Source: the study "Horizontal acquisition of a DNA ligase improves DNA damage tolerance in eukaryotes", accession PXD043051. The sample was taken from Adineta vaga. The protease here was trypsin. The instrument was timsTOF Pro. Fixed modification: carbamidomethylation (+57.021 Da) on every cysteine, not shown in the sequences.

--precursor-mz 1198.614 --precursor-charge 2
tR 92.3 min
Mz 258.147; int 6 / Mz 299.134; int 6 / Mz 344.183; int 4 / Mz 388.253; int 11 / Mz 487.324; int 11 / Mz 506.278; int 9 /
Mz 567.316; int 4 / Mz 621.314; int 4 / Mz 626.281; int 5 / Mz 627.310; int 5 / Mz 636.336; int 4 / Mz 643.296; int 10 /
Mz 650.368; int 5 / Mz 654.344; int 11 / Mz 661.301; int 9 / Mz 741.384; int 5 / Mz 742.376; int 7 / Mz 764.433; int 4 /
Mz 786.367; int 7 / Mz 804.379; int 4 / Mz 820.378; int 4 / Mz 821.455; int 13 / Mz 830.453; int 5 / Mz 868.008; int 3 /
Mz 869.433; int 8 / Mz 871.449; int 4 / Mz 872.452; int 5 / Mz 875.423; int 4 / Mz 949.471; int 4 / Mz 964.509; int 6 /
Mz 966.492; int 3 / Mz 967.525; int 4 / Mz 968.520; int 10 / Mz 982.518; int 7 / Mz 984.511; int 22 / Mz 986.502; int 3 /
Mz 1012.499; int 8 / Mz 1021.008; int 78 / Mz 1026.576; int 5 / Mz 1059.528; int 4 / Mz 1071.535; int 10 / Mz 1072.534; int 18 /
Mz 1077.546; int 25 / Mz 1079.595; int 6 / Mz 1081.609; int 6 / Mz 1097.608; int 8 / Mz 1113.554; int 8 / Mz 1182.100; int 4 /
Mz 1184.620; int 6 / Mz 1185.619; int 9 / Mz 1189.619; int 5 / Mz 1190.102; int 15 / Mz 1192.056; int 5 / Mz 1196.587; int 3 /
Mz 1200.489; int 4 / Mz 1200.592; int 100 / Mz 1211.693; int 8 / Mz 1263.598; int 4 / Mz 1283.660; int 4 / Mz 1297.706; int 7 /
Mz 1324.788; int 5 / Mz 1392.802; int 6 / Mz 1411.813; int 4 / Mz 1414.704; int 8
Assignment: EILPNSSQLMTDVFGNYVIQK
Confidence: confident, 99%
Other contenders: none
Modifications: none
Share of listed intensity explained: 43%
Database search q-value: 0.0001
Residues whose order the peaks leave open: E1-I2, P4-N5, T11-V13, N16-Y17, I19-K21
Peak labels:
258.147	y2-NH3
299.134	internal PNS
388.253	y3
487.324	y4
567.316	b5
627.310	internal PNSSQL
636.336	b6-H2O
654.344	b6
741.384	b7
764.433	y6
821.455	y7
869.433	b8
964.509	b9-H2O
968.520	y8
982.518	b9
1012.499	y18-NH3 2+
1021.008	y18 2+
1077.546	y19 2+
1113.554	b10
1189.619	prec-H2O 2+
1190.102	prec-NH3 2+
1196.587	b11-H2O
1283.660	y11
1414.704	y12